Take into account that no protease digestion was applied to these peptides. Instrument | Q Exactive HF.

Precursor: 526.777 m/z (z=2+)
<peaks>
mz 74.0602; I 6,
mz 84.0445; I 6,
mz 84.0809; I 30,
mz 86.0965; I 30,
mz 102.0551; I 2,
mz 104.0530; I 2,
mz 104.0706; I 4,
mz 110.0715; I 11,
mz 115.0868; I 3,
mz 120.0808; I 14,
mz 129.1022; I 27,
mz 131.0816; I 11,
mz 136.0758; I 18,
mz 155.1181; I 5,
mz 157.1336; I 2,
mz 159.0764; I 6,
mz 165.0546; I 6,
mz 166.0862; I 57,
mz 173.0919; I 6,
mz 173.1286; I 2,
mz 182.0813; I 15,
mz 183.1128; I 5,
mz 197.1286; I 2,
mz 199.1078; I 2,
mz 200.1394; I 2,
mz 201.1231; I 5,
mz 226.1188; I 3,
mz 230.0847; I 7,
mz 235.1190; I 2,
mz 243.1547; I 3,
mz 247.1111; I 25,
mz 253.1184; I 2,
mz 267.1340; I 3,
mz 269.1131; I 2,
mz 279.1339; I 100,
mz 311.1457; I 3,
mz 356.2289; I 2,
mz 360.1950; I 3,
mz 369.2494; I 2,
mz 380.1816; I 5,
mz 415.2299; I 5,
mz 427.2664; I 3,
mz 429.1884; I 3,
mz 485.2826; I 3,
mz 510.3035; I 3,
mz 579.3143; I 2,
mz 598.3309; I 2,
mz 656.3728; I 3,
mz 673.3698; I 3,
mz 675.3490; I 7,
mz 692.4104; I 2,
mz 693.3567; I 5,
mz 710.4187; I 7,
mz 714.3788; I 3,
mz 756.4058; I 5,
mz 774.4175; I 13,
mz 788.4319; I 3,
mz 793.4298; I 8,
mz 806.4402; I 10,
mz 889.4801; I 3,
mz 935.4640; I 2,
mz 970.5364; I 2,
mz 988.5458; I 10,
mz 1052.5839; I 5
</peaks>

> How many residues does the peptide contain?
A total of 9 residues.

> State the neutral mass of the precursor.
From (m/z − 1.00728) × 2 we get 1051.539 Da.

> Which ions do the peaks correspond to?
y1 = 182.0813 | y2 = 279.1339 | y3 = 380.1816 | y5 = 579.3143 | y6 = 693.3567 | y7 = 806.4402 | b2 = 247.1111 | b3 = 360.1950 | b6 = 673.3698 | b7 = 774.4175 | y6-H2O = 675.3490 | y7-H2O = 788.4319 | y8-CH4SO = 889.4801 | y8-H2O = 935.4640 | b2-CH4SO = 183.1128 | b7-CH4SO = 710.4187 | b7-H2O = 756.4058 | internal AT = 173.0919 | internal TP = 199.1078 | internal KA = 200.1394 | internal INK = 356.2289 | internal NKAT = 415.2299 | internal INKA = 427.2664 | Imm-T = 74.0602 | Imm-K-NH3 = 84.0809 | Imm-L/I = 86.0965 | Imm-M = 104.0530 | Imm-Y = 136.0758

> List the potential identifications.
VM(+15.99)INKATPY
Confidence: 99%

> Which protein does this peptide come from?
NADH dehydrogenase [ubiquinone] 1 alpha subcomplex subunit 3 (NDUFA3, O95167, Homo sapiens), residues 43 to 51.